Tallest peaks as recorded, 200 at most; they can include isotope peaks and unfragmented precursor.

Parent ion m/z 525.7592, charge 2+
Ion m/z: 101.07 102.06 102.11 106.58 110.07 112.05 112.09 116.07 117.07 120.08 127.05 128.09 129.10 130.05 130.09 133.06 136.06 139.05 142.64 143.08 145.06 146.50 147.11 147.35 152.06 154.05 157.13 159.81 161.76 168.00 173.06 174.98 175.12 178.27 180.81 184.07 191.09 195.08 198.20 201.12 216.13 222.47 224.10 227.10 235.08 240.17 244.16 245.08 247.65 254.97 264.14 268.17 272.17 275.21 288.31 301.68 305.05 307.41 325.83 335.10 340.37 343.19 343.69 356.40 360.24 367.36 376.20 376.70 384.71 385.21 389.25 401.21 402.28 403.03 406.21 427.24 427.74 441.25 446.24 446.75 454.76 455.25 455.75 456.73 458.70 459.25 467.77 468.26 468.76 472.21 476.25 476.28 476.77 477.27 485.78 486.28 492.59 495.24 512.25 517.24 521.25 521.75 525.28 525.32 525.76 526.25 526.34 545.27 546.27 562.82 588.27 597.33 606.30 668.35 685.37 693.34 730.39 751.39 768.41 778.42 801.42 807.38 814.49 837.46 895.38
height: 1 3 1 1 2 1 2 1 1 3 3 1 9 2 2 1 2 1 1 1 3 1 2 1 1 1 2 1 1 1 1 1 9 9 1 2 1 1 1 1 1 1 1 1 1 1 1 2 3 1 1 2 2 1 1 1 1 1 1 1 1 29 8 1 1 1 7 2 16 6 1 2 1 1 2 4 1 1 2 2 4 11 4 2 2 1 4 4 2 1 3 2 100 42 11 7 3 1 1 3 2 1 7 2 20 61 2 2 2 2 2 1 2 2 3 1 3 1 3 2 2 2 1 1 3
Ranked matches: no confident match

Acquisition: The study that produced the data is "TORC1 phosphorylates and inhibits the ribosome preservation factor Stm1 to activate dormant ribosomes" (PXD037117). The study covers Saccharomyces cerevisiae and Homo sapiens. Recorded for this sample: extract: phosphopeptides (Fe(III)-IMAC enrichment). What were the spectra measured on? Orbitrap Fusion Lumos.